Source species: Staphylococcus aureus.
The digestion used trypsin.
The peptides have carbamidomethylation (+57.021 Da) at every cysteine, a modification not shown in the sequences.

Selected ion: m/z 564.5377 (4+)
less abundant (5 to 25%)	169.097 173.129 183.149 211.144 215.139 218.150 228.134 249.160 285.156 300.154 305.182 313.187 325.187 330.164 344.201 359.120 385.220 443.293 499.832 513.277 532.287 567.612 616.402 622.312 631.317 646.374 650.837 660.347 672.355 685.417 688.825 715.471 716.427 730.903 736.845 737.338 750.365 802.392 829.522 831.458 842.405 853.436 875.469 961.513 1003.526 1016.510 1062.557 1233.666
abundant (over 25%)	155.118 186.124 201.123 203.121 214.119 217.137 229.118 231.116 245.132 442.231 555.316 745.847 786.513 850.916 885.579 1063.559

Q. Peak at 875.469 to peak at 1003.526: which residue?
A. gap=128.057; residue=glutamine (Q); residue mass=128.059

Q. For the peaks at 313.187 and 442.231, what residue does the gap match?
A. The step is 129.044; glutamate (E) has residue mass 129.043 and matches it.

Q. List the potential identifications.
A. NVVEIPLNDEEQSKFAHSAK
Confidence: 0.99

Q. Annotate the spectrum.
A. IP-CO internal (183.149), a2 (186.124), y2-NH3 (201.123), IP internal (211.144), b2 (214.119), y2 (218.150), LN internal (228.134), VE internal (229.118), y3 (305.182), b3 (313.187), PLN internal (325.187), NDE internal (359.120), b4 (442.231), y5 (513.277), b5 (555.316), y15+++ (567.612), y11-H2O++ (622.312), y11++ (631.317), y6 (660.347), y12++ (688.825), y13-H2O++ (736.845), y13-NH3++ (737.338), y13++ (745.847), y14++ (802.392), y15-NH3++ (842.405), y15++ (850.916), y8 (875.469), y9 (1003.526)
Looks chimeric with: VMVQGITGSTALFHTK, charge 3, m/z 563.97; its peaks: b2 (231.116), y3 (385.220), y4 (532.287), y9 (961.513), y10 (1062.557)